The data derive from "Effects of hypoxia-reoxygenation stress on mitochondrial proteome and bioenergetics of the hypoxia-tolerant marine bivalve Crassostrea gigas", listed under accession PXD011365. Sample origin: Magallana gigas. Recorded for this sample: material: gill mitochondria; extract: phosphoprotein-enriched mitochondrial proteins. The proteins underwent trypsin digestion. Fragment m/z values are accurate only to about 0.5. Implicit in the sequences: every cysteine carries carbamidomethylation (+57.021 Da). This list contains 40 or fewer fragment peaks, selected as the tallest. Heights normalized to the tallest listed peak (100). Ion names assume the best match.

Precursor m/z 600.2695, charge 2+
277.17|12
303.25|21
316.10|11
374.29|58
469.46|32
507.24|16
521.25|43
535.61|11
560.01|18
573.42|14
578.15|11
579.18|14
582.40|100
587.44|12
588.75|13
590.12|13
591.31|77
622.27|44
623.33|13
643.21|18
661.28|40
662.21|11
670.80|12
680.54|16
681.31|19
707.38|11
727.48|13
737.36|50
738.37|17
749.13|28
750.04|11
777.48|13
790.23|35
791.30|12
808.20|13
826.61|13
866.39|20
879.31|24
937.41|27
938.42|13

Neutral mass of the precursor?
1198.524 Da, calculated as (m/z − 1.00728) × 2.

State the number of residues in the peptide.
10 residues in total.

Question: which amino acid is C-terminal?
It is arginine (R).

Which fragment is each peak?
303.25 y2
374.29 y3
521.25 y4
622.27 y5
737.36 y6
866.39 y7
507.24 y8²⁺
578.15 b5
316.10 b3-H2O
661.28 b6-H2O
808.20 b7-H2O
879.31 b8-H2O
591.31 prec-H2O²⁺
623.33 y5 M+1
662.21 b6-H2O M+1
738.37 y6 M+1

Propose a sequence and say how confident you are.
EGFEDTFAQR
Posterior probability: 0.99

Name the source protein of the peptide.
Synaptogyrin (CGI_10012982, K1QGZ9), residues 175 to 184.

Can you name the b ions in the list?
b5.